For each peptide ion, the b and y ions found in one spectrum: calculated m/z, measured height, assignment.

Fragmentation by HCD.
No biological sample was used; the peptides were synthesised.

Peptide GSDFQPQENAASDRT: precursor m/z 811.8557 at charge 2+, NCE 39
145.061	62	b2+
260.088	466	b3+
276.167	410	y2+
391.194	38	y3+
407.156	101	b4+
478.226	131	y4+
496.226	8	y9++
535.215	24	b5+
544.752	25	y10++
549.263	164	y5+
620.300	113	y6+
734.343	197	y7+
863.385	150	y8+
991.444	82	y9+
1088.497	999	y10+
1216.555	32	y11+

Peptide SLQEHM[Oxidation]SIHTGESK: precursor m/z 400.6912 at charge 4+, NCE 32
147.113	326	y1+
201.123	234	b2+
234.145	999	y2+
329.182	25	b3+
329.661	316	y6++
363.187	34	y3+
381.513	64	y10+++
413.193	19	b11+++
420.209	397	y4+
429.719	74	y8++
456.207	84	b12+++
458.225	25	b4+
467.214	52	y12+++
485.217	56	b13+++
503.237	167	y9++
521.257	710	y5+
571.767	133	y10++
595.283	101	b5+
658.315	342	y6+
742.319	28	b6+
771.400	44	y7+
858.432	121	y8+
1005.467	49	y9+

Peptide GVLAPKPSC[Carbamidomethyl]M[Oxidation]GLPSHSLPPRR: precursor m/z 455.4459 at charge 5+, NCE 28
157.097	187	b2+
175.119	75	y1+
270.181	151	b3+
341.218	38	b4+
349.533	95	y9+++
431.754	30	y7++
475.270	79	y8++
508.591	37	y13+++
523.796	999	y9++
525.326	70	y4+
529.262	27	b10++
569.952	477	y15+++
580.338	36	y10++
608.849	126	y11++
612.650	99	y16+++
645.001	199	y17+++
682.367	83	y12++
762.382	31	y13++
805.898	28	y14++
854.424	200	y15++

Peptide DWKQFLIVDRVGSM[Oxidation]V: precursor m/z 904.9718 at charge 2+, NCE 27
265.122	124	y2+
302.114	317	b2+
352.154	98	y3+
409.175	149	y4+
430.208	236	b3+
508.244	92	y5+
558.267	564	b4+
664.345	360	y6+
690.371	55	y12++
700.888	70	b11++
705.336	286	b5+
754.419	796	y13++
779.372	410	y7+
818.420	333	b6+
846.432	270	b14++
847.458	967	y14++
878.440	999	y8+
931.504	290	b7+
991.524	948	y9+
1030.572	119	b8+
1104.608	742	y10+
1145.599	96	b9+
1251.677	863	y11+
1301.700	138	b10+
1379.735	728	y12+
1400.769	172	b11+

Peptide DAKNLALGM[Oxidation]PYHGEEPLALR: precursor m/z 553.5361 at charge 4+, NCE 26
175.119	28	y1+
187.071	19	b2+
285.192	135	y5++
288.203	27	y2+
307.169	102	b6++
315.166	26	b3+
359.240	132	y3+
392.222	78	b8++
427.891	22	y11+++
429.209	75	b4+
472.324	22	y4+
476.903	27	y12+++
511.275	159	y9++
533.605	96	y14+++
542.293	434	b5+
569.377	193	y5+
592.807	24	y10++
613.330	550	b6+
641.333	999	y11++
698.420	30	y6+
699.370	94	y19+++
714.851	217	y12++
726.414	38	b7+
743.361	825	y13++
783.436	126	b8+
799.903	701	y14++
821.880	92	b15++
884.484	154	y8+
1021.543	62	y9+

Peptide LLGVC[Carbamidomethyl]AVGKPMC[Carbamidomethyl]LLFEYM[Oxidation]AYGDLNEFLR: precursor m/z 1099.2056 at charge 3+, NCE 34
175.119	376	y1+
227.175	455	b2+
284.197	602	b3+
288.203	131	y2+
383.265	138	b4+
435.271	271	y3+
543.296	51	b5+
564.314	129	y4+
614.333	222	b6+
643.825	58	b12++
678.357	223	y5+
700.367	47	b13++
713.401	186	b7+
770.423	45	b8+
791.441	665	y6+
892.403	55	y14++
898.518	91	b9+
906.468	221	y7+
963.489	999	y8+
1126.553	733	y9+
1197.590	692	y10+
1286.642	70	b12+
1344.625	147	y11+
1507.689	100	y12+
1636.731	67	y13+

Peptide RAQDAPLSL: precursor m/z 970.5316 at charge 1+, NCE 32
219.134	12	y2+
228.146	20	b2+
356.204	44	b3+
429.271	83	y4+
471.231	999	b4+
542.268	141	b5+
839.437	50	b8+

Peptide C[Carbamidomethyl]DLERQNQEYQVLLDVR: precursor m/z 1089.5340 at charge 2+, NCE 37
175.119	184	y1+
274.187	999	y2+
276.065	111	b2+
389.149	63	b3+
389.214	39	y3+
502.298	20	y4+
518.192	27	b4+
522.730	16	b8++
587.251	44	b9++
615.382	37	y5+
668.783	29	b10++
674.293	40	b5+
714.451	31	y6+
732.812	29	b11++
802.351	8	b6+
830.942	52	y13++
842.509	17	y7+
895.463	6	y14++
916.394	28	b7+
952.005	188	y15++
1005.573	67	y8+
1134.615	32	y9+
1173.495	58	b9+
1262.674	21	y10+
1336.559	31	b10+
1376.717	34	y11+
1464.617	31	b11+
1504.775	35	y12+
1563.686	17	b12+
1676.770	16	b13+
1789.854	7	b14+
1904.881	159	b15+

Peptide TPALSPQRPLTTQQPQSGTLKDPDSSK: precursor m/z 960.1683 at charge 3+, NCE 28
147.113	39	y1+
199.108	147	b2+
234.145	58	y2+
270.145	364	b3+
321.177	197	y3+
383.229	226	b4+
426.240	18	b8++
436.204	12	y4+
470.261	251	b5+
495.759	7	y9++
524.269	25	y10++
531.309	19	b10++
533.257	999	y5+
567.786	44	y11++
581.833	27	b11++
632.356	27	b12++
648.284	150	y6+
680.341	660	y13++
695.372	17	b7+
696.386	137	b13++
744.370	48	y14++
760.415	415	b14++
776.378	77	y7+
808.400	21	y15++
851.473	62	b8+
858.924	34	y16++
872.971	43	b16++
889.463	57	y8+
909.447	25	y17++
916.487	35	b17++
944.997	14	b18++
990.510	38	y9+
995.521	20	b19++
1014.516	23	y19++
1047.532	104	y10+
1052.063	13	b20++
1061.610	38	b10+
1092.566	14	y20++
1116.111	25	b21++
1134.564	133	y11+
1156.596	14	y21++
1162.658	45	b11+
1173.624	384	b22++
1205.122	319	y22++
1248.638	236	y23++
1262.622	31	y12+
1263.706	50	b12+
1279.664	70	b24++
1305.180	63	y24++
1340.699	81	y25++
1359.675	452	y13+
1366.696	10	b26++
1391.764	112	b13+
1487.734	21	y14+
1519.823	235	b14+

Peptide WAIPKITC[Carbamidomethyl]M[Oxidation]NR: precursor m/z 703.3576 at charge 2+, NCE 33
175.119	90	y1+
258.124	999	b2+
371.208	72	b3+
469.731	117	y7++
518.257	787	y8++
574.799	94	y9++
596.228	45	y4+
610.318	21	y10++
697.276	189	y5+
709.440	22	b6+
810.360	254	y6+
938.455	78	y7+
1035.507	687	y8+
1148.591	16	y9+

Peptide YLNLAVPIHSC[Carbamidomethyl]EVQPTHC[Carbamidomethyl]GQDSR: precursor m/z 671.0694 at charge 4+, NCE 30
175.119	45	y1+
262.151	346	y2+
277.155	312	b2+
391.198	288	b3+
430.177	48	y7++
480.701	27	y8++
504.282	38	b4+
525.221	94	y13+++
529.228	154	y9++
562.258	52	y5+
599.918	330	y15+++
669.964	976	y17+++
702.986	284	y18+++
722.289	121	y6+
726.665	155	y19+++
764.360	98	y20+++
787.328	120	y13++
802.374	118	y21+++
830.844	244	y14++
859.348	95	y7+
899.373	306	y15++
955.915	82	y16++
1004.442	999	y17++
1053.976	86	y18++
1057.448	360	y9+
1089.494	85	y19++

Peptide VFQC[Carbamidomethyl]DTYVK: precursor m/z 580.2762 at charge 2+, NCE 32
147.113	261	y1+
246.181	159	y2+
247.144	351	b2+
375.203	58	b3+
393.179	15	y6++
409.245	166	y3+
457.208	139	y7++
510.292	256	y4+
530.742	227	y8++
535.233	10	b4+
625.319	255	y5+
751.308	20	b6+
785.350	999	y6+
913.408	996	y7+
1060.477	410	y8+